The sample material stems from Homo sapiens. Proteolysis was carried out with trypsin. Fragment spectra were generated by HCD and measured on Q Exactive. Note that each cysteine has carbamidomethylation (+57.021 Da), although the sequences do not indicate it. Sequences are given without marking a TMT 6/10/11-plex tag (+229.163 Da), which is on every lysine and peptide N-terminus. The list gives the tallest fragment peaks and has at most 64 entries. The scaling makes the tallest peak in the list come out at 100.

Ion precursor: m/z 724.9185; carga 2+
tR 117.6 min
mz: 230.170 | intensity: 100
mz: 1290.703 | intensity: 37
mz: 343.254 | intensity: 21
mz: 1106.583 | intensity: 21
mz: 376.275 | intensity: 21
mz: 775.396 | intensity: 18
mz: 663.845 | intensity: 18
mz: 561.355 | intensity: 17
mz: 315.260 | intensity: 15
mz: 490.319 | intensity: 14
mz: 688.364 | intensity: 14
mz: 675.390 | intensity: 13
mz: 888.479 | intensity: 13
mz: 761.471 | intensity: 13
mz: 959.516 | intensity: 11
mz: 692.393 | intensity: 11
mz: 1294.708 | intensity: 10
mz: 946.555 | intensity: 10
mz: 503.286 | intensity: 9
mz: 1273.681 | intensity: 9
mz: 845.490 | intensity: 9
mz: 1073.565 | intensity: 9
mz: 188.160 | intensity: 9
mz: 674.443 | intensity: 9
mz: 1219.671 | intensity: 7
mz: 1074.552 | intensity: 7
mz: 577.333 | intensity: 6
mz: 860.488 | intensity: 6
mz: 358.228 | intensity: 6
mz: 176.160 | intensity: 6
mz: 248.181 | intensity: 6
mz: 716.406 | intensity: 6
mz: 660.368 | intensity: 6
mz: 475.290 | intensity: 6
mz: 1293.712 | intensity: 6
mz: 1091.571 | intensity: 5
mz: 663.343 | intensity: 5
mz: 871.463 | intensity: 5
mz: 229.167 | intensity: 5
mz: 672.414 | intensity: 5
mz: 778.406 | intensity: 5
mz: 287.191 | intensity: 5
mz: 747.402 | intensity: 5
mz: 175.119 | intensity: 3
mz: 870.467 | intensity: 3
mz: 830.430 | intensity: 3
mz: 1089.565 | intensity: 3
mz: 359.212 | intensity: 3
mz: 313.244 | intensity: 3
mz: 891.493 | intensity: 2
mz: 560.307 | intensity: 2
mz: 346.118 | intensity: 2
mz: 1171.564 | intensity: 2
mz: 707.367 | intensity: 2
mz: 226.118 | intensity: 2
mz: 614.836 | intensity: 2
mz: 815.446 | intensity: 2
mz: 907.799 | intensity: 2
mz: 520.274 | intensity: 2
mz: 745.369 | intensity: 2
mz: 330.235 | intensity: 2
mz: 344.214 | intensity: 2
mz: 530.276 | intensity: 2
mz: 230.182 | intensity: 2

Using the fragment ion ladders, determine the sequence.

Since the precursor at m/z 724.9185 has charge 2+, its neutral mass is 1447.822 Da.

We read the y series from the C-terminus, starting from water plus a proton (19.018):
y1 376.275: +357.257 = K(+229.16)
y2 490.319: +114.044 = N
y3 561.355: +71.036 = A
y4 674.443: +113.088 = L/I
y5 761.471: +87.028 = S
y7 946.555: +185.084 = a mass that would fit A + N, or G + Q
y8 1106.583: +160.028 = C(+57.02)
From the last y ion to the whole peptide (MH+): 342.25 = L/I with the terminal +229.16

b series, N-terminal residue first, counted from a proton (1.007):
b1 343.254: +342.247 = L/I with the terminal +229.16
b2 503.286: +160.032 = C(+57.02)
b3 560.307: +57.021 = G
b4 688.364: +128.057 = Q
b5 775.396: +87.032 = S
b6 888.479: +113.083 = L/I
b7 959.516: +71.037 = A
b8 1073.565: +114.049 = N
(MH+ - H2O) less the final b ion: 357.25 = K(+229.16)

Calculated mass 1447.822 Da; matched peptide ICGQSLANK. Note that the steps do not separate L from I.

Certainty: 0.99
Ions assigned: 230.17 is whole tag, 343.25 is b1, 1106.58 is y8, 376.28 is y1, 775.40 is b5, 561.36 is y3, 315.26 is a1, 490.32 is y2, 688.36 is b4, 888.48 is b6, 761.47 is y5, 959.52 is b7, 946.56 is y7, 503.29 is b2, 1073.57 is b8, 674.44 is y4, 860.49 is a6, 716.41 is parent-NH3^2, 660.37 is a4, 475.29 is a2, 871.46 is b6-NH3, 747.40 is a5, 870.47 is b6-H2O, 1089.57 is y8-NH3, 560.31 is b3, 346.12 is int CGQ